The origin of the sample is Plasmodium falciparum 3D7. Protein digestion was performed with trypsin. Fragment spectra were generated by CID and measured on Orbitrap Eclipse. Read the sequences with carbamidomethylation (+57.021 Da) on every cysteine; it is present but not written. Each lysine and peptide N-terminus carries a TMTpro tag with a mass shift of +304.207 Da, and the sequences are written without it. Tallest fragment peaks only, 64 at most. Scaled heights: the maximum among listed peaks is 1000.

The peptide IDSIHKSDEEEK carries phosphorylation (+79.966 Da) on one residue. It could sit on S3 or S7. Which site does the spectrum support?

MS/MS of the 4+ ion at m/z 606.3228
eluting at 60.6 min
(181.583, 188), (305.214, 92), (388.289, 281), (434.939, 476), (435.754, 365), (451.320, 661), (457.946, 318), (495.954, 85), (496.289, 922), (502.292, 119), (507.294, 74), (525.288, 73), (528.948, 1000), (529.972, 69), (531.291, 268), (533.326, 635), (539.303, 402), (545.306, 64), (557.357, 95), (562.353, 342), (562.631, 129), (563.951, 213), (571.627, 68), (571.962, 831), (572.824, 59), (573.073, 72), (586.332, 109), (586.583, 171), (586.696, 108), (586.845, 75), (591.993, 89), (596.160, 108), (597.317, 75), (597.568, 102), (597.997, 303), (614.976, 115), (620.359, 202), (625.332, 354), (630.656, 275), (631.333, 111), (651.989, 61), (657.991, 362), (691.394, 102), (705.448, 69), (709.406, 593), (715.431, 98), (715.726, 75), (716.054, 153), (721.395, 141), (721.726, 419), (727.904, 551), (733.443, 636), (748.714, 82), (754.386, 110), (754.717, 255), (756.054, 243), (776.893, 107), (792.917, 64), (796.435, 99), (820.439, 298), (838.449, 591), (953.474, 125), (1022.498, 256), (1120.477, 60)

Ion(s) b6^3 at 434.939, b5^2 at 435.754 and b4 at 733.443: match for S7, no match for S3. Position of the modification: S7. Written out: IDSIHKS(ph)DEEEK.

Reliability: very strong, 99%
Peak annotations:
- 451.320: y1
- 709.406: y3
- 838.449: y4
- 953.474: y5
- 1120.477: y6
- 776.893: y7^2
- 563.951: y8^3
- 630.656: y10^3
- 533.326: b2
- 620.359: b3
- 733.443: b4
- 435.754: b5^2
- 434.939: b6^3
- 792.917: b8^2
- 528.948: b8^3
- 571.962: b9^3
- 614.976: b10^3
- 657.991: b11^3
- 562.353: y2-18
- 691.394: y3-18
- 820.439: y4-18
- 1022.498: y6-98
- 727.904: y7-98^2
- 796.435: y8-98^2
- 715.431: b4-18
- 705.448: a4
- 305.214: whole tag